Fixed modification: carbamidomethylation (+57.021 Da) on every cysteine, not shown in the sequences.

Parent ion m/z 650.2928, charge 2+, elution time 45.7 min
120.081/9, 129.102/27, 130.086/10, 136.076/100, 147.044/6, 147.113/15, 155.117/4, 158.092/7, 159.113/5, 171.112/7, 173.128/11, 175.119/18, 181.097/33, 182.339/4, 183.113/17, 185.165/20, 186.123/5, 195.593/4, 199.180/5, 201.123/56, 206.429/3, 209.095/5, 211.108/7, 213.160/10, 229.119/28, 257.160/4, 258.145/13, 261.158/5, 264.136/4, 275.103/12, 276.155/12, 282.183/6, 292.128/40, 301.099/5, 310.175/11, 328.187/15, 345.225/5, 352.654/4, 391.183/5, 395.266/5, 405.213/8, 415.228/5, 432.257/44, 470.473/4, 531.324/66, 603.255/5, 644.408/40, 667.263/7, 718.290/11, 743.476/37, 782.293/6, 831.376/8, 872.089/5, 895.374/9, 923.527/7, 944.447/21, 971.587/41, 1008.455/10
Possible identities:
  YQLIDM(+15.99)EDEK [confident]
Formula: C55H86N12O22S | Mass error: +0.8 ppm | Share of listed intensity explained: 33% | Bonds covered: 7 of 9 | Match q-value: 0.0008
Ions assigned: 147.113 y1; 276.155 y2; 391.183 y3; 667.263 y5; 782.293 y6; 895.374 y7; 1008.455 y8; 292.128 b2; 405.213 b3; 129.102 y1-H2O; 130.086 y1-NH3; 258.145 y2-H2O; 718.290 y6-CH4SO; 831.376 y7-CH4SO; 275.103 b2-NH3; 264.136 a2; 136.076 immonium Y

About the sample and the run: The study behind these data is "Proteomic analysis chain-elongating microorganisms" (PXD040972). Conditions of this sample: organism: Clostridium kluyveri-dominated enrichment culture; material: cell pellet; medium: mineral medium. Enzymatic digestion was performed using trypsin. Note that the data were acquired on Q Exactive with HCD fragmentation.